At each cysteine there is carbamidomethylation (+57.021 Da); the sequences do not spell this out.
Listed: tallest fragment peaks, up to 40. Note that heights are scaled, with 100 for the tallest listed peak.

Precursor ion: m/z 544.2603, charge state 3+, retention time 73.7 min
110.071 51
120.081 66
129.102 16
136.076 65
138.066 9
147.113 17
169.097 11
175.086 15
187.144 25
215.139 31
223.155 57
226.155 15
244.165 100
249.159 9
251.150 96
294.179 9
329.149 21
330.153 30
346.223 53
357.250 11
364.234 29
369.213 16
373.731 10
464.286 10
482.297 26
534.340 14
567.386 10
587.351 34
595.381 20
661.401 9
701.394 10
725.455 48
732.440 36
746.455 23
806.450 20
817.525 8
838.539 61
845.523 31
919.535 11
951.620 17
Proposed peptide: FWGDNYFNPK(+114.04)TK, 0.90
Modifications: a diglycine remnant of ubiquitin on K10; Error: +0.9 ppm; Backbone bonds with an ion: 3 of 11; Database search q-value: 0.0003; Protein match: Elongation factor 2 (A0A0F7SHF5); Position in protein: 236-247; Protein's organism: Phaffia rhodozyma; Order not fixed by the main ion series: F1-F7, P9-T11
Fragment matches:
* 120.081 = imm F
* 129.102 = y1-H2O
* 136.076 = imm Y
* 147.113 = y1
* 294.179 = y4++
* 587.351 = y4
* 701.394 = y5
Likely interfering peptide: HLLPSLALPK [z=2] - y2 244.165, b2 251.150, y3 357.250, b3 364.234, b6 661.401, y7 725.455, b7 732.440, y8 838.539, b8 845.523, y9 951.620

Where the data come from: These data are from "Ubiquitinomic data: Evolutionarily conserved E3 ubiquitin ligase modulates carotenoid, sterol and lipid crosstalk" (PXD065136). Origin (species): Phaffia rhodozyma. Experimental condition: strain: CBS 6938; material: cells; time: 12 h culture; extract: K-ε-GG ubiquitin remnant peptide enrichment. Proteolytic enzyme: trypsin. The fragmentation method was HCD, and the measurements were made on Q Exactive HF-X.